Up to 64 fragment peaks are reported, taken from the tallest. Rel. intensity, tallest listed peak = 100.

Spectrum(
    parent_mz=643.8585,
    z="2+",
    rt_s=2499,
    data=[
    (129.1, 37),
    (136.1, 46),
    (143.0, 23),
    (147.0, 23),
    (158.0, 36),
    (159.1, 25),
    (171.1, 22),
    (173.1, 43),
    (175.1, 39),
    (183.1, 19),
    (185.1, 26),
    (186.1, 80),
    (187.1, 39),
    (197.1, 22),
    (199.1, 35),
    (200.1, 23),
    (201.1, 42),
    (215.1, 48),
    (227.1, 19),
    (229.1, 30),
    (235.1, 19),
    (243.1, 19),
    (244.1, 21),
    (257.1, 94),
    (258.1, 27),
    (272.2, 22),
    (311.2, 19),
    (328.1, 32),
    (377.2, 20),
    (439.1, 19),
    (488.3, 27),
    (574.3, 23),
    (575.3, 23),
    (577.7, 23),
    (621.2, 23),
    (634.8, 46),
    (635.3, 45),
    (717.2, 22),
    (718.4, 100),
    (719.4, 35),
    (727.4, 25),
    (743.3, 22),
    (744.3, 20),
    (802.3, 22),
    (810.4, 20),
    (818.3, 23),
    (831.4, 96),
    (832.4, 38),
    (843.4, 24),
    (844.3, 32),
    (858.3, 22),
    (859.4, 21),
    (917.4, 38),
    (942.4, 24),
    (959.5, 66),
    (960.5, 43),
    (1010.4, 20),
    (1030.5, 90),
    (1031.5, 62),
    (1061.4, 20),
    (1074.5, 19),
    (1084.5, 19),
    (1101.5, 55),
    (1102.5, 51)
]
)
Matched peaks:
* 175.1 = y1
* 488.3 = y4
* 718.4 = y6
* 831.4 = y7
* 959.5 = y8
* 1030.5 = y9
* 1101.5 = y10
* 186.1 = b2
* 257.1 = b3
* 328.1 = b4
* 942.4 = y8-NH3
* 311.2 = b4-NH3
* 439.1 = b5-NH3
* 158.0 = a2
* 229.1 = a3
* 634.8 = precursor-H2O^2
* 719.4 = y6+i
* 832.4 = y7+i
* 960.5 = y8+i
* 1031.5 = y9+i
Call: NAAAQITETVIR 99%
PTMs: none | Formula: C54H95N17O19 | Calculated monoisotopic mass: 1285.6990 Da | Precursor error: +2.7 ppm | Backbone bonds with an ion: 7 of 11 | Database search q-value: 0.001 | Observed mass: 1285.702 Da

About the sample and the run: Surface-seawater microbial communities were sampled at five major sites along a tropical Pacific transect running from iron-limited to nitrogen-limited waters, alongside nutrient-addition bioassays and fluorescence measurements. The metaproteomes, focused on Prochlorococcus nutrient-stress and photosystem proteins, were compared across the iron-to-nitrogen limitation transition. The sample: organism: marine plankton community; material: filtered near-surface seawater particles. Proteolysis: trypsin. Source instrument: Orbitrap Fusion. The fragment scans are low resolution (about ±0.5 m/z).